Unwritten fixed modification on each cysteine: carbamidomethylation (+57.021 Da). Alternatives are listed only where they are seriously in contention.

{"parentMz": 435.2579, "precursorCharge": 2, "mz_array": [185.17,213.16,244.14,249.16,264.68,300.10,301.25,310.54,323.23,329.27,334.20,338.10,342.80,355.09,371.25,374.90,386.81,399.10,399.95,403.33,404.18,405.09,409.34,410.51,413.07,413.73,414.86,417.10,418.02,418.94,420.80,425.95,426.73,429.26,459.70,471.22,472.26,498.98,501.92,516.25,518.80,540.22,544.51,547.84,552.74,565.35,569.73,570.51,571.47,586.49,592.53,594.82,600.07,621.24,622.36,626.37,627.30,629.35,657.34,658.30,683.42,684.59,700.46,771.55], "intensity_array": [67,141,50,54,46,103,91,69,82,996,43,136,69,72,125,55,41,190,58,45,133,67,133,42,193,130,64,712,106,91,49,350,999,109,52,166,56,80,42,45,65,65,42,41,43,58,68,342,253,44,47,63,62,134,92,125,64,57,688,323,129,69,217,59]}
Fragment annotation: 244.14 [y2 +PK]; 471.22 [y5 +GAV]; 570.51 [y6 +V]; 683.42 [y7 +I]; 300.10 [b3 +DAI]; 399.10 [b4 +V]; 626.37 [b7 +GAV]; 425.95 [precursor-H2O++]; 399.95 [b4 isotope]; 472.26 [y5 isotope]; 627.30 [b7 isotope]; 684.59 [y7 isotope]
Best hit: DAIVGAVPK - 0.95
Modified residues: none
Formula: C39H68N10O12
Monoisotopic mass: 868.5018 Da
Precursor mass error: -0.7 ppm
Backbone bonds with an ion: 4 of 8
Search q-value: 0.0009
Order not shown by the fragments: D1-A2, G5-V7, P8-K9

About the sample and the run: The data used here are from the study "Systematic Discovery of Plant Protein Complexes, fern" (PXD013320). Sample species: Ceratopteris richardii. Sample conditions: run type: fraction series; material: frond extract; extract: native extract, size exclusion chromatography. Peptides were produced with trypsin as the protease. The experiment used Orbitrap Fusion as its mass spectrometer. MS2 resolution: low (0.5 m/z tolerance).